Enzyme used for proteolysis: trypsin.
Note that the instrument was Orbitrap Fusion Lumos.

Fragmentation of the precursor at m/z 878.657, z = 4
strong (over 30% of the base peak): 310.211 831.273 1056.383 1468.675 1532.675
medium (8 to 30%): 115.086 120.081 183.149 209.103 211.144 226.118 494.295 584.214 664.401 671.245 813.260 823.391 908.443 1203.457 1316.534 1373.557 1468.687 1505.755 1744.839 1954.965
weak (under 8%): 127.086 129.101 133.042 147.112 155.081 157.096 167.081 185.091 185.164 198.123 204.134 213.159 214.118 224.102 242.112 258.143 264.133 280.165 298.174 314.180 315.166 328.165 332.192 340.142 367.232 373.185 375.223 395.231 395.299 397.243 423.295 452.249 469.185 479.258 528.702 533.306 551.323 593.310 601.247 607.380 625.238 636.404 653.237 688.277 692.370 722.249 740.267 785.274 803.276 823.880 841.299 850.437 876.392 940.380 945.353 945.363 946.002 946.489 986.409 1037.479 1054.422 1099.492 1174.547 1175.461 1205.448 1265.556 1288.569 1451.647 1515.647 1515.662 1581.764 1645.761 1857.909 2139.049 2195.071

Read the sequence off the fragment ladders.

The precursor at m/z 878.657, charge 4+, has a neutral mass of 3510.599 Da.

y series read C-terminus first; origin at water plus a proton (19.018):
y1 147.112: +128.094 = K
y2 204.134: +57.022 = G
y3 332.192: +128.058 = Q
y4 479.258: +147.066 = F
y5 593.310: +114.052 = N
y6 692.370: +99.060 = V
y8 908.443: +216.073 = a gap that may be D + T, or E + S (this step gives no order)
y9 1037.479: +129.036 = E
y10 1174.547: +137.068 = H
y ion 1532.675: +358.128 = a gap, left open
y ion 1645.761: +113.086 = L/I
y ion 1744.839: +99.078 = V
y ion 1857.909: +113.070 = L/I
y ion 1954.965: +97.056 = P
y ion 2139.049: +184.084 = a gap that may be P + S (this step gives no order)
From the last y ion to the whole peptide (MH+): 1372.56 = a gap, left open

For the b series, read from the N-terminus and start from a proton (1.007):
b2 209.103: +208.096 = a gap that may be A + H (this step gives no order)
b3 340.142: +131.039 = M
b4 469.185: +129.043 = E
b5 584.214: +115.029 = D
b6 671.245: +87.031 = S
b7 831.273: +160.028 = C(+57.02)
b9 1056.383: +225.110 = a gap that may be P + Q (this step gives no order)
b10 1203.457: +147.074 = F
b11 1316.534: +113.077 = L/I
b12 1373.557: +57.023 = G

Combined: {208.096}MEDSC[Carbamidomethyl]{225.110}FLG{184.084}PLVL{358.128}HE{216.073}VNFQGK. These steps give only the mass of each gap. Read L as L or I.

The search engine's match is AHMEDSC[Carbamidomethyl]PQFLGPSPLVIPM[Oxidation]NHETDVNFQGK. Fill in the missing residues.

AH accounts for the 208.096 gap (calc. 208.096).
PQ accounts for the 225.110 gap (calc. 225.111).
PS accounts for the 184.084 gap (calc. 184.085).
PM[Oxidation]N accounts for the 358.128 gap (calc. 358.131).
TD accounts for the 216.073 gap (calc. 216.075).
The whole peptide comes to 3510.601 Da, against 3510.599 measured.

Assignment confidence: 98%
Fragment annotation: imm(F) at 120.081, GP-28 internal at 127.086, y1-18 at 129.101, imm(C(cam)) at 133.042, y1 at 147.112, GP internal at 155.081, PS-28 internal at 157.096, PS-18 internal at 167.081, PL-28 internal at 183.149, PS internal at 185.091, LV-28 internal at 185.164, PQ-28 internal at 198.123, y2 at 204.134, b2 at 209.103, PL internal at 211.144, LV internal at 213.159, VN internal at 214.118, GPS-18 internal at 224.102, PQ internal at 226.118, GPS internal at 242.112, SPL-18 internal at 280.165, SPL internal at 298.174, PLV internal at 310.211, y3-18 at 314.180, y3-17 at 315.166, y3 at 332.192, b3 at 340.142, PQF internal at 373.185, PSPL internal at 395.231, SPLV internal at 397.243, PLVI internal at 423.295, b4 at 469.185, y4 at 479.258, PSPLV internal at 494.295, b9^2+ at 528.702, b5 at 584.214, y5 at 593.310, PSPLVI internal at 607.380, PM[Oxidation]NHE internal at 625.238, b6-18 at 653.237, b6 at 671.245, y6 at 692.370, a7 at 803.276, b7-18 at 813.260, y14^2+ at 823.391, b7 at 831.273, y8 at 908.443, y9 at 1037.479, b9 at 1056.383, y10 at 1174.547, a10 at 1175.461, b10 at 1203.457, b11 at 1316.534, b12 at 1373.557, b26-17^2+ at 1451.647, y13-64 at 1468.675, y13-17 at 1515.647, y13 at 1532.675, y14-64 at 1581.764, y14 at 1645.761, y15 at 1744.839, y16 at 1857.909, y17 at 1954.965, y19 at 2139.049